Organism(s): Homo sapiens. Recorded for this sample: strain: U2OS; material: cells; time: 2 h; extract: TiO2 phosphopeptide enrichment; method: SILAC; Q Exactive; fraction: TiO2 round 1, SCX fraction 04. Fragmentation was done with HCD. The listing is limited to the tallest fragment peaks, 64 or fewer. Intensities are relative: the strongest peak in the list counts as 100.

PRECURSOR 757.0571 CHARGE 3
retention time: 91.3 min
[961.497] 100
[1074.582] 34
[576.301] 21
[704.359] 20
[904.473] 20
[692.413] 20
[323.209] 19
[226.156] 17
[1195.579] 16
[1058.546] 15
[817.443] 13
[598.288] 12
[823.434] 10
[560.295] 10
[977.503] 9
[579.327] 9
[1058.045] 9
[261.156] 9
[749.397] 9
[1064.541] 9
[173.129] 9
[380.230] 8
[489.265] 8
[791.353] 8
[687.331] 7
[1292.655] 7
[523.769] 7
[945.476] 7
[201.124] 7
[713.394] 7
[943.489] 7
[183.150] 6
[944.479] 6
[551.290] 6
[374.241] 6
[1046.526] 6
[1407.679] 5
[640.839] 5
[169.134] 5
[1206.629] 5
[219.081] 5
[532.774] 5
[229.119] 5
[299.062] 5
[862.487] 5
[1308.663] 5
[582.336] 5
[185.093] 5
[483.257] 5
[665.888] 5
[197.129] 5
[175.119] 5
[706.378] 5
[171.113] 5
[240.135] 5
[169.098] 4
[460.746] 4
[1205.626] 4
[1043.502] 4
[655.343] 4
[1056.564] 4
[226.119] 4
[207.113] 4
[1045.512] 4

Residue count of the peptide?
Length: 22 residues.

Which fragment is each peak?
261.156: y2
374.241: y3
489.265: y4
576.301: y5
704.359: y6
817.443: y7
904.473: y8
961.497: y9
1074.582: y10
1205.626: y11
1292.655: y12
1407.679: y13
945.476: y18(2+)
1058.045: y20(2+)
380.230: b4
749.397: b8
862.487: b9
977.503: b10
1064.541: b11
532.774: b11(2+)
1195.579: b12
598.288: b12(2+)
1308.663: b13
687.331: y6-17
943.489: y9-18
944.479: y9-17
1056.564: y10-18
1046.526: b11-18
523.769: b11-18(2+)
171.113: internal LG
173.129: internal SL-28
201.124: internal SL
219.081: internal SM
226.156: internal PK
229.119: internal LD
323.209: internal PPK
483.257: internal PGSQL
1058.546: y20(2+) 13C
1206.629: y11 13C

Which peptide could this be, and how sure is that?
GPPKPGSQLDSMLGSLQSDLNK
Probability correct: 0.99
Alternatives: -

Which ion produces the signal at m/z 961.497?
m/z 961.497 is identified as y9, representing the last 9 residues (GSLQSDLNK), charge 1+.